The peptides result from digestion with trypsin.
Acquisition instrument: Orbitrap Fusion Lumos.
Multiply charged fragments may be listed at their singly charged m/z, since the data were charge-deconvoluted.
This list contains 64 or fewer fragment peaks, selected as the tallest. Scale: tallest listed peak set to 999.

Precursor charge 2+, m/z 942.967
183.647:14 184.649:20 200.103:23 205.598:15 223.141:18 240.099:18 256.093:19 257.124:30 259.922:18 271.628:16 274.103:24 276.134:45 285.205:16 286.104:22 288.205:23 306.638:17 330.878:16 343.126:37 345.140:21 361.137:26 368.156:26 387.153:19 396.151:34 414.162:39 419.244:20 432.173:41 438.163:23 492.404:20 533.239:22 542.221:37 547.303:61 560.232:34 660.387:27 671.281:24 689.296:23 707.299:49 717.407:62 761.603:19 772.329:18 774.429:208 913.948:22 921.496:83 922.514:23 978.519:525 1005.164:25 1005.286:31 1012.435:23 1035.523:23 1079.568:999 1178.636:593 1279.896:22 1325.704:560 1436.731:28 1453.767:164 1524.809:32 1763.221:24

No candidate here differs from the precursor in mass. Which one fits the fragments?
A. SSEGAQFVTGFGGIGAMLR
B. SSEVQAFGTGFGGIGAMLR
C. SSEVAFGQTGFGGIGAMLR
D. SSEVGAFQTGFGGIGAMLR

The answer is SSEGAQFVTGFGGIGAMLR, option A. Matched b and y ions per candidate: 17 for A, 9 for B, 9 for C and 9 for D.

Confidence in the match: high, 99%
Annotation:
- 1079.568: y11
- 1178.636: y12
- 1325.704: y13
- 978.519: y10
- 774.429: y8
- 1453.767: y14
- 921.496: y9
- 717.407: y7
- 547.303: y5
- 707.299: b7
- 276.134: QF internal
- 432.173: b5
- 414.162: b5-H2O
- 542.221: b6-H2O
- 343.126: b4-H2O
- 560.232: b6
- 1524.809: y15
- 257.124: GAQ internal
- 1436.731: y14-NH3
- 660.387: y6
- 361.137: b4
- 274.103: SEG internal
- 288.205: y2
- 689.296: b7-H2O
- 200.103: AQ internal
- 286.104: b3-H2O
- 345.140: SEGA internal
- 419.244: y3
- 256.093: SEG-H2O internal